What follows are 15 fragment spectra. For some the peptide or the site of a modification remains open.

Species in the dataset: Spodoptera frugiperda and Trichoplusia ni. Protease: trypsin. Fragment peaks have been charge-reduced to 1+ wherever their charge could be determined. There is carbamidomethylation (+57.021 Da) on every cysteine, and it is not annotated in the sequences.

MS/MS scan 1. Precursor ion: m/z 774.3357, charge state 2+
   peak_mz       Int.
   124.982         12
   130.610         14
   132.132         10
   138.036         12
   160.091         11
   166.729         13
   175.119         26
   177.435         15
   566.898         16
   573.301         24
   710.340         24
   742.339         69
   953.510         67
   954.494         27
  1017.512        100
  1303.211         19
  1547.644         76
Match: M[Oxidation]MDHPTM[Oxidation]VPVSDR
Estimated confidence: possible
Alternatives: MM[Oxidation]DHPTM[Oxidation]VPVSDR [possible]
Explained peaks for the leading candidate: y1 at 175.119; y5 at 573.301; p-CH4SO++ at 742.339; y9-CH4SO at 953.510; y9 at 1017.512

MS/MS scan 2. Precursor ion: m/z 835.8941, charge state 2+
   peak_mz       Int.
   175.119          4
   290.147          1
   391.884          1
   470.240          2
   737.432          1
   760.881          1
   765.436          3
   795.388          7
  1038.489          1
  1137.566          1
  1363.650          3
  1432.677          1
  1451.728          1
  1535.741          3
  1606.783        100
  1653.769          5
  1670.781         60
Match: RSPEVPVPEM[Oxidation]NEDR
Estimated confidence: probable
Alternatives: none
Mass error: +0.4 ppm | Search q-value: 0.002 | Stretches of unproven order: R1-E4, V5-V7, P8-E12
Explained peaks: y1 at 175.119; y2 at 290.147; b4 at 470.240; a7 at 737.432; b7 at 765.436; y9-CH4SO at 1038.489; b12-H2O at 1363.650; b13-CH4SO at 1432.677; p at 1670.781

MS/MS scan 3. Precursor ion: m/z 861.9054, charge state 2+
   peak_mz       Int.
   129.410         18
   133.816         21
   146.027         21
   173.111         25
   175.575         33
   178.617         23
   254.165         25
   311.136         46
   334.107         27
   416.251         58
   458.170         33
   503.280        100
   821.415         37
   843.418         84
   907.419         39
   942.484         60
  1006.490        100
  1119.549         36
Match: QAAGM[Oxidation]EIVM[Oxidation]QESPTAK
Estimated confidence: probable
Alternatives: none
Mass error: -0.1 ppm | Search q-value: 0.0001 | Stretches of unproven order: Q1-I7, M9-E11, P13-K16
Explained peaks: b4-NH3 at 311.136; GM[Oxidation]E internal at 334.107; y4 at 416.251; b5-NH3 at 458.170; y5 at 503.280; y8-CH4SO at 843.418; y8 at 907.419; y9-CH4SO at 942.484; y9 at 1006.490

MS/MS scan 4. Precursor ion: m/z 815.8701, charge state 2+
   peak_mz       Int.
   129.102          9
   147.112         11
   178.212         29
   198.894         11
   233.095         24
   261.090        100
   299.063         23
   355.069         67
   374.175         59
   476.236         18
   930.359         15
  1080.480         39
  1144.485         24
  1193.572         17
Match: MELIDM[Oxidation]SGYVAEEK
Estimated confidence: probable
Alternatives: none
Mass error: -0.6 ppm | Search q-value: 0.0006 | Stretches of unproven order: M1-E2, D5-V10, A11-E13
Explained peaks: y1-H2O at 129.102; y1 at 147.112; a2 at 233.095; b2 at 261.090; b3 at 374.175; y4 at 476.236; y10-CH4SO at 1080.480; y10 at 1144.485; y11-CH4SO at 1193.572

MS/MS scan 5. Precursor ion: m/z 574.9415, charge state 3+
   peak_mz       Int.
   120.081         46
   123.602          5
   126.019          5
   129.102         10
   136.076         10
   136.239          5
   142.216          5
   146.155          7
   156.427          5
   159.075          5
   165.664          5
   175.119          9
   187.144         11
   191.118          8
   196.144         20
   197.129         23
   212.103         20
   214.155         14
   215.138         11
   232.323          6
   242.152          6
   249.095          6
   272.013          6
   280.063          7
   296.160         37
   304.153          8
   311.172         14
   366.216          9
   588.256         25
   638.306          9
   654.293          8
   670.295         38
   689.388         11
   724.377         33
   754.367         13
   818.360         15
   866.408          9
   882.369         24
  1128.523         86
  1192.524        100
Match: QLAAFPNVFM[Oxidation]HM[Oxidation]ER
Estimated confidence: probable
Alternatives: none
Mass error: +0.5 ppm | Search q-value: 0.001 | Stretches of unproven order: Q1-L2, P6-V8, F9-M10, H11-E13
Explained peaks: imm F at 120.081; y1 at 175.119; PN internal at 212.103; a2 at 214.155; b2 at 242.152; b3-NH3 at 296.160; PNV internal at 311.172; b4-H2O at 366.216; y4 at 588.256; y10++ at 670.295; b7-H2O at 724.377; y6-CH4SO at 818.360; y6 at 882.369; y9-CH4SO at 1128.523; y9 at 1192.524

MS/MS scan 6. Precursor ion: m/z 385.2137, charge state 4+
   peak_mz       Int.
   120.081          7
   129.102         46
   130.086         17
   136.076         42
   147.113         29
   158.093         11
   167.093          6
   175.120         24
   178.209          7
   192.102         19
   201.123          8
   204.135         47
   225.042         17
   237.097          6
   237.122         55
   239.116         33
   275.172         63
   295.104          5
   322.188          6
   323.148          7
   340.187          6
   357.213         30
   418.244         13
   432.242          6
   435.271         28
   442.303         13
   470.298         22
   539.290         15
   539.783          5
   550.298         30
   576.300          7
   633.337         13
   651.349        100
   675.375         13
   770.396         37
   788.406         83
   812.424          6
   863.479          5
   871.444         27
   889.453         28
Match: KLDLANAHVDSVAGK
Estimated confidence: confident
Alternatives: none
Mass error: -0.2 ppm | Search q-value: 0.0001 | Stretches of unproven order: K1-D3, A5-A7, S11-V12
Explained peaks: y1-H2O at 129.102; y1-NH3 at 130.086; y1 at 147.113; y2 at 204.135; y3 at 275.172; NAH internal at 323.148; b3-NH3 at 340.187; b3 at 357.213; b8++ at 432.242; a4 at 442.303; b4 at 470.298; b10++ at 539.290; y6 at 576.300; y7 at 675.375; y8 at 812.424; b8 at 863.479

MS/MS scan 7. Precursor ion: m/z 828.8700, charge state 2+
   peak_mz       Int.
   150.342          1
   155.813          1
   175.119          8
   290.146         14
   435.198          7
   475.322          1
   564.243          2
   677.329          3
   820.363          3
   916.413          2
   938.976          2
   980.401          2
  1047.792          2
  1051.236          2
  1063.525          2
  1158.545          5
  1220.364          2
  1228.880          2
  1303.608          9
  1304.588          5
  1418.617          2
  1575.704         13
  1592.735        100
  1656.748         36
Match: RYDELPPM[Oxidation]YADDR
Estimated confidence: probable
Alternatives: none
Mass error: +0.3 ppm | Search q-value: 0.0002 | Stretches of unproven order: R1-D3, P6-D11
Explained peaks: y1 at 175.119; y2 at 290.146; b3 at 435.198; b4 at 564.243; b5 at 677.329; p-NH3++ at 820.363; y8-CH4SO at 916.413; y8 at 980.401; y10-CH4SO at 1158.545; b12-CH4SO at 1418.617

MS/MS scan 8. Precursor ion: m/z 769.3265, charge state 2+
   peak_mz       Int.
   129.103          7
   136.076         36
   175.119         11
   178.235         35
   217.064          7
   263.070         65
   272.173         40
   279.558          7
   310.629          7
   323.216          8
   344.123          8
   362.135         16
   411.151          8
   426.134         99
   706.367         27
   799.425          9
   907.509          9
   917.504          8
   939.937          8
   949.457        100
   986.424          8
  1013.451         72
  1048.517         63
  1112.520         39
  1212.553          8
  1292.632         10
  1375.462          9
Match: M[Oxidation]DYVNEGM[Oxidation]FFPR
Estimated confidence: probable
Alternatives: none
Mass error: +0.5 ppm | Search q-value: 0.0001 | Stretches of unproven order: M1-D2, N5-F10
Explained peaks: imm Y at 136.076; y1 at 175.119; b2 at 263.070; y2 at 272.173; b3-CH4SO at 362.135; b3 at 426.134; y6-CH4SO at 706.367; y8-CH4SO at 949.457; y8 at 1013.451; y9-CH4SO at 1048.517; y9 at 1112.520

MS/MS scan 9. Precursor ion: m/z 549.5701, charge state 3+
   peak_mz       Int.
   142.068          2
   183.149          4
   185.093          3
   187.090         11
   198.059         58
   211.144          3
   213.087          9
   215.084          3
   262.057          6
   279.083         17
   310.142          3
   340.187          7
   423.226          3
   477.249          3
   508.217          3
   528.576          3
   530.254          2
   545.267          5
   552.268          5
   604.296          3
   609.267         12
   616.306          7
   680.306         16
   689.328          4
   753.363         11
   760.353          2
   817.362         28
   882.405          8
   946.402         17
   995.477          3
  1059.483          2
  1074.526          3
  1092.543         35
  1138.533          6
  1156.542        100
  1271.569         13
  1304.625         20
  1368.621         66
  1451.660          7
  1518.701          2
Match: MM[Oxidation]PDPLEHATGM[Oxidation]ER
Estimated confidence: probable
Alternatives: M[Oxidation]MPDPLEHATGM[Oxidation]ER [unlikely]
Mass error: -0.8 ppm | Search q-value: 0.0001 | Stretches of unproven order: M1-M2, G11-R14
Explained peaks for the leading candidate: PL-CO internal at 183.149; PD-CO internal at 185.093; PL internal at 211.144; PD internal at 213.087; b2-CH4SO at 215.084; b2 at 279.083; PDP internal at 310.142; PLE internal at 340.187; PDPL internal at 423.226; PLEH internal at 477.249; y4 at 508.217; y9++ at 530.254; y5-CH4SO at 545.267; PDPLE internal at 552.268; y5 at 609.267; y6-CH4SO at 616.306; y6 at 680.306; PDPLEH internal at 689.328; y7-CH4SO at 753.363; y7 at 817.362; y8-CH4SO at 882.405; y8 at 946.402; y9 at 1059.483; y10-CH4SO at 1092.543; y10-H2O at 1138.533; y10 at 1156.542; y11 at 1271.569; y12-CH4SO at 1304.625; y12 at 1368.621; y13-CH4SO at 1451.660

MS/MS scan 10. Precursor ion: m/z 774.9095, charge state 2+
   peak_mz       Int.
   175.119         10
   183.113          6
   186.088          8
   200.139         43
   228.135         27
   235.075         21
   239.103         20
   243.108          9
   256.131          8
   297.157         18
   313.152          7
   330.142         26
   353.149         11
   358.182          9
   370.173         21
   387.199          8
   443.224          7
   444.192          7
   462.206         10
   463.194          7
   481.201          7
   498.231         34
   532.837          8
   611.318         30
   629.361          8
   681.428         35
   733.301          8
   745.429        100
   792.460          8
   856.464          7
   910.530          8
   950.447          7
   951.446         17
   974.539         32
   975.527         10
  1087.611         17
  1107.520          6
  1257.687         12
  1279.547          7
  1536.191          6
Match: NLSM[Oxidation]ITQPLM[Oxidation]LQK
Estimated confidence: probable
Alternatives: none
Mass error: -0.4 ppm | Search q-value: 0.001 | Stretches of unproven order: N1-L2, S3-M4, T6-Q7, P8-K13
Explained peaks: a2 at 200.139; b2 at 228.135; b3-H2O at 297.157; PLM[Oxidation] internal at 358.182; b4-H2O at 444.192; b4 at 462.206; y6-CH4SO at 681.428; y6 at 745.429; y7-NH3 at 856.464; y8 at 974.539; y9 at 1087.611; y11-CH4SO at 1257.687

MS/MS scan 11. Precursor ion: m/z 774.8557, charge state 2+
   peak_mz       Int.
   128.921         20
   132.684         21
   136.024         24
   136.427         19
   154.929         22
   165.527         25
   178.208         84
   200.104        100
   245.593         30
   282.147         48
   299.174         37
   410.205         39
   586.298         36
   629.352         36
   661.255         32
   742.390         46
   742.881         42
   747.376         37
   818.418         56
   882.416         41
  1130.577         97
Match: [Gln->pyro-Glu]-QVAQEQAAM[Oxidation]EGLM[Oxidation]K
Estimated confidence: possible
Alternatives: none
Explained peaks: b3 at 282.147; b4 at 410.205; y7-CH4SO at 747.376; y8 at 882.416

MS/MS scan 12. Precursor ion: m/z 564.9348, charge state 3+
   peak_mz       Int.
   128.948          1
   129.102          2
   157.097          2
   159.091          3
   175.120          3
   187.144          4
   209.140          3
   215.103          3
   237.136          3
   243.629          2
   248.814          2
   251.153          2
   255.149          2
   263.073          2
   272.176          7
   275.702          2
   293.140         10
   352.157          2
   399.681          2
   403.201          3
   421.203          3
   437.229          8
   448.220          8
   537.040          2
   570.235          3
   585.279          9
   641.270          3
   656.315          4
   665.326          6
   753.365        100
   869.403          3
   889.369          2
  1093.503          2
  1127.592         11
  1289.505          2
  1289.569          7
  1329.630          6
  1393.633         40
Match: WLHVDM[Oxidation]AAPAHSGER
Estimated confidence: confident
Alternatives: none
Mass error: -0.7 ppm | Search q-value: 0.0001 | Stretches of unproven order: W1-L2, V4-M6, S12-E14
Explained peaks: imm W at 159.091; y1 at 175.120; HV-CO internal at 209.140; VD internal at 215.103; HV internal at 237.136; LH internal at 251.153; DM[Oxidation] internal at 263.073; a2 at 272.176; y5++ at 293.140; b6++ at 399.681; b3 at 437.229; y4 at 448.220; y5 at 585.279; y6 at 656.315; y7 at 753.365; b7 at 869.403; y11-CH4SO at 1093.503; y13-CH4SO at 1329.630; y13 at 1393.633

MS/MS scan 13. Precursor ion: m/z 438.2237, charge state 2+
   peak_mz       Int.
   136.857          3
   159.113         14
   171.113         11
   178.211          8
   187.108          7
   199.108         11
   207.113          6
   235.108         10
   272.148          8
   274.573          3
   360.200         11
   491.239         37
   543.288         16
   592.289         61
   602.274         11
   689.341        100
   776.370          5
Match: VSPTMANR
Estimated confidence: probable
Alternatives: none
Mass error: -0.3 ppm | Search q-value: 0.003 | Stretches of unproven order: A6-R8
Explained peaks: a2 at 159.113; PT-CO internal at 171.113; b2 at 187.108; PT internal at 199.108; y3 at 360.200; y4 at 491.239; y5 at 592.289; y6 at 689.341; y7 at 776.370

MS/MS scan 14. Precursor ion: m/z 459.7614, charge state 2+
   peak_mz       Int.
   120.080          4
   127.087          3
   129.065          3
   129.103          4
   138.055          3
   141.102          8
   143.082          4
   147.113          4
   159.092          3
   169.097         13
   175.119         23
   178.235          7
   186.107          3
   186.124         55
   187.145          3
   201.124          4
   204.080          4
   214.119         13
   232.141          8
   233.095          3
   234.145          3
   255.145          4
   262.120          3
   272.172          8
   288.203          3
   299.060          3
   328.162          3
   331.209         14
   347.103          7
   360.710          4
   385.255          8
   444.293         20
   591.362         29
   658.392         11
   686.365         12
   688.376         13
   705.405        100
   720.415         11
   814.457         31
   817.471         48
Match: NVNFIVGR
Estimated confidence: probable
Alternatives: none
Mass error: -0.1 ppm | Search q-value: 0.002 | Stretches of unproven order: N1-V2
Explained peaks: imm F at 120.080; y1 at 175.119; a2 at 186.124; b2 at 214.119; y2 at 232.141; NF internal at 262.120; b3 at 328.162; y3 at 331.209; y4 at 444.293; y5 at 591.362; y6-NH3 at 688.376; y6 at 705.405

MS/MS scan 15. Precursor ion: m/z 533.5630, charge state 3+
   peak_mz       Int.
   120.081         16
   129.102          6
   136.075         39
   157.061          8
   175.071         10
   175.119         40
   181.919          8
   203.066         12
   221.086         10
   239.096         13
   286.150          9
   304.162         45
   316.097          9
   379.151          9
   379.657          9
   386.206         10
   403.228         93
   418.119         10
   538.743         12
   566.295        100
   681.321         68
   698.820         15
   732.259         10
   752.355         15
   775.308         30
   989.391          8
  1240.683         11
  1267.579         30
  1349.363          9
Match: none found